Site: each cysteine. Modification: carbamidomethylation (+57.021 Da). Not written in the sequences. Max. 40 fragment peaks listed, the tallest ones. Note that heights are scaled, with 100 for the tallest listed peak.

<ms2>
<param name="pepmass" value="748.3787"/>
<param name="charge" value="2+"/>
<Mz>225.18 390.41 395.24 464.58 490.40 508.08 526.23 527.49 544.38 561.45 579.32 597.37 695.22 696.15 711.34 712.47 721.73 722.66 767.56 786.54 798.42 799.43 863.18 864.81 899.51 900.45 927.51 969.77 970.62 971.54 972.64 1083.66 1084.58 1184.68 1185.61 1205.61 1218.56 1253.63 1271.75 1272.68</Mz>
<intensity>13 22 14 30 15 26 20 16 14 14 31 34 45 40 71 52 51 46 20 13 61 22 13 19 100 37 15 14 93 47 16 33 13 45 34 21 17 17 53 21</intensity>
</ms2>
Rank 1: SHSTLATSPSHVGSK
Estimated probability: 0.99
PTMs: none; Chemical formula: C62H102N20O23; Mass error: +0.1 ppm; Explained intensity: 65%; Bond coverage: 10 of 14; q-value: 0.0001; Protein match: Cation channel sperm-associated protein 1 (Catsper1, Q91ZR5); Location: 254-268; Species: Mus musculus; Precursor neutral mass: 1494.743 Da
Matched peaks:
225.18 b2
390.41 y4
395.24 b4-H2O
526.23 b5
527.49 y5
579.32 b6-H2O
597.37 b6
711.34 y7
767.56 b8-H2O
798.42 y8
799.43 y8 13C
899.51 y9
900.45 y9 13C
970.62 y10
971.54 y10 13C
1083.66 y11
1084.58 y11 13C
1184.68 y12
1185.61 y12 13C
1205.61 b12
1253.63 y13-H2O
1271.75 y13
1272.68 y13 13C

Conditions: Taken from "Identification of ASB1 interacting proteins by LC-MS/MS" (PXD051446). Source species: Mus musculus. Sample conditions: material: testis; treatment: anti-ASB1 immunoprecipitation; extract: immunoprecipitate, in-gel tryptic digest. Peptides were generated by digestion with trypsin. The data come from LTQ Orbitrap Velos. The fragment scans are low resolution (about ±0.5 m/z).